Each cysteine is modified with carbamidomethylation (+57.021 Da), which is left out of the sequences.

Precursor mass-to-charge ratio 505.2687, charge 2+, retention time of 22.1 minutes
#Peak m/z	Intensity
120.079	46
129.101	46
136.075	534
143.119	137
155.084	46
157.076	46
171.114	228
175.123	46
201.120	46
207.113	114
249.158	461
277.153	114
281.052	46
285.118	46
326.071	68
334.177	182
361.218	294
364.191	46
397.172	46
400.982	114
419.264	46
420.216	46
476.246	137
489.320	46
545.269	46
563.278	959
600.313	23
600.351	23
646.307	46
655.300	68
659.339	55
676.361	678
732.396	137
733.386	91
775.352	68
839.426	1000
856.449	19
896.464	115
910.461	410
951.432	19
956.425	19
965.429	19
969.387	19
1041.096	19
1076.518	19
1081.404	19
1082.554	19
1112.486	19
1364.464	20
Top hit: VAYISDVSR - confident, 99%
Mods: none
Molecular formula: C44H72N12O15
Calculated monoisotopic mass: 1008.5240 Da
Precursor mass error: -1.2 ppm
Backbone bonds with an ion: 6 of 8
Organism: Cicer arietinum
Fragment annotation: 136.075 is immonium Y, 143.119 is a2, 171.114 is b2, 249.158 is int YI-CO, 277.153 is int YI, 334.177 is b3, 361.218 is y3, 420.216 is y7^2, 476.246 is y4, 545.269 is y5-H2O, 563.278 is y5, 659.339 is y6-NH3, 676.361 is y6, 839.426 is y7, 910.461 is y8

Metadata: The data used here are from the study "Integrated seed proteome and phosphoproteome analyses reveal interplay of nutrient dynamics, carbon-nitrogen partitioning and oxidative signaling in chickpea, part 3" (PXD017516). Species: Cicer arietinum. Digest: trypsin. Note that the instrument was TripleTOF 6600.